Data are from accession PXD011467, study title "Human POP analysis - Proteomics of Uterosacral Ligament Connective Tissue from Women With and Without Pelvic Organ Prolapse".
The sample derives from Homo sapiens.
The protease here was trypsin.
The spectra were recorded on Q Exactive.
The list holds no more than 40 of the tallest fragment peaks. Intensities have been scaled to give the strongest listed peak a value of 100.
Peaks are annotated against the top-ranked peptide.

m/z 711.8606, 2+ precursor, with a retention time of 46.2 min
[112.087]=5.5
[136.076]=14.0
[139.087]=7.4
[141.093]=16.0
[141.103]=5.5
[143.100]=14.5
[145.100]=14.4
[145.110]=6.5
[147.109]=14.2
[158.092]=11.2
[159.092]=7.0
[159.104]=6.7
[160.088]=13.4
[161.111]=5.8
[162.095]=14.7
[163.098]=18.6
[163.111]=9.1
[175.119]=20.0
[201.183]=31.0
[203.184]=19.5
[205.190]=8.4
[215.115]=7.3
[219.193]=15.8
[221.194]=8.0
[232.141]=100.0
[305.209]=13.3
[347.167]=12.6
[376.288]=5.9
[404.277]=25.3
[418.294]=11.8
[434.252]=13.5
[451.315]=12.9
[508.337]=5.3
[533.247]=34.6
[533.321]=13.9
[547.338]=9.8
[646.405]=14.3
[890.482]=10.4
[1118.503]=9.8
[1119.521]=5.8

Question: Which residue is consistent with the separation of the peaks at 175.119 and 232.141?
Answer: Spacing 57.022 -> glycine (G), residue mass 57.021.

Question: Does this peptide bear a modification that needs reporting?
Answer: Yes - an iTRAQ 8-plex tag on the N-terminus and deamidation on N7.

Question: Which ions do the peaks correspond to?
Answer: 112.087 -> immonium R-NH3, 158.092 -> y(1)-NH3, 159.092 -> immonium W, 175.119 -> y(1), 215.115 -> y(2)-NH3, 232.141 -> y(2), 347.167 -> y(3), 376.288 -> a(1), 404.277 -> b(1), 533.247 -> y(4), 533.321 -> b(2), 646.405 -> b(3), 890.482 -> b(5)

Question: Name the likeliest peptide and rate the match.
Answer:
* [iTRAQ8plex]-VELEDWN[Deamidated]GR (almost certain)

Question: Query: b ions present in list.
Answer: b1, b2, b3 and b5.